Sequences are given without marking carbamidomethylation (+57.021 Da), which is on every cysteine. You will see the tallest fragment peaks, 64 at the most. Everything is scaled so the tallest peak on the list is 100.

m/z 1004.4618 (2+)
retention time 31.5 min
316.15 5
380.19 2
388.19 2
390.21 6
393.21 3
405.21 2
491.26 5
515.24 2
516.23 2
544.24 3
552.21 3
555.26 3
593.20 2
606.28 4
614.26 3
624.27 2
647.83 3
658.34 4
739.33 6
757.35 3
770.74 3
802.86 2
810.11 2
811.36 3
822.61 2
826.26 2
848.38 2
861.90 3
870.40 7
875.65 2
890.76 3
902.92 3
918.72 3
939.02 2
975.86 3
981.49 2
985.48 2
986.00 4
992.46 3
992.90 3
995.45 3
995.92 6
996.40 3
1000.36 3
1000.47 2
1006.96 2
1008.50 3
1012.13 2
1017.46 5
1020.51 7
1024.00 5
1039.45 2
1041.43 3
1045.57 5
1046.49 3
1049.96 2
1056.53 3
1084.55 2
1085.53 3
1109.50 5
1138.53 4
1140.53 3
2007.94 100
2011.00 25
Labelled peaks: {"y3 +TNR": 390.21, "y4 +T": 491.26, "y5 +D": 606.28, "y7 +TY": 870.40, "y8 +F": 1017.46, "y14^2": 811.36, "b3 +TVD": 316.15, "b5 +AQ": 515.24, "b8 +GAN": 757.35, "b11 +YAF": 1138.53, "y14-NH3^2": 802.86, "b8-H2O": 739.33, "prec-H2O^2": 995.45, "prec-NH3^2": 995.92}
Top hit: TVDAQGANYAFTYDTTNR [high, 90%]
Molecular formula: C86H126N24O32; Calculated mass: 2006.8970 Da; Error: +6.0 ppm; Intensity explained: 19%; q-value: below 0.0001; Measured neutral mass: 2006.909 Da

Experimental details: Sample species: Caulobacter vibrioides NA1000. The peptides come from proteins digested with trypsin. Run on timsTOF Pro.